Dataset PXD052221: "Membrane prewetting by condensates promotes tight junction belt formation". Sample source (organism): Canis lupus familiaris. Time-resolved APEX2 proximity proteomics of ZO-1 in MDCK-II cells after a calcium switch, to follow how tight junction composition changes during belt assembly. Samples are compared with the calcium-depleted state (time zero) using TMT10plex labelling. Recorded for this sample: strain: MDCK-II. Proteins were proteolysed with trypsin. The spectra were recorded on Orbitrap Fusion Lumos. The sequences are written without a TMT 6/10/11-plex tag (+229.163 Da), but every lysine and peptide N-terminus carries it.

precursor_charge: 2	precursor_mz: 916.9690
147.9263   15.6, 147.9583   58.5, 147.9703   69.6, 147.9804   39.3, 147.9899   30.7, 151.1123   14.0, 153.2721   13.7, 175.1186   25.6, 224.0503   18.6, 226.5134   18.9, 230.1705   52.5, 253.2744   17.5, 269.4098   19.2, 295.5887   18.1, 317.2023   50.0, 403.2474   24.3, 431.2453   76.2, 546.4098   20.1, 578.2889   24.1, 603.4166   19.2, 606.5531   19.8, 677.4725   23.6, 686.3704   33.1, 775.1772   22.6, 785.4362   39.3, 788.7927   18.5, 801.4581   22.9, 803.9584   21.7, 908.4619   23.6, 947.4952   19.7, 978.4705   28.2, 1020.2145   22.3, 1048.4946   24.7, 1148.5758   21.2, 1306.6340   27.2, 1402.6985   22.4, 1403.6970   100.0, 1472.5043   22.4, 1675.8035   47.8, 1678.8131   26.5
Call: SNPSAVAGNEVSGASTR [90%]
PTMs: only the fixed ones
Molecular formula: C71[13C]4H126N23[15N]O29
Theoretical neutral mass: 1831.9227 Da
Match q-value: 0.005
Observed mass: 1831.923 Da
Residues the ladder does not order: P3-A5, A7-V11, S12-T16
What each peak is: 431.2453: b2 | 230.1705: intact tag | 317.2023: b1 | 785.4362: b6 | 686.3704: b5 | 175.1186: y1 | 1048.4946: y11 | 403.2474: a2 | 578.2889: y6 | 908.4619: precursor-NH3++ | 1402.6985: y15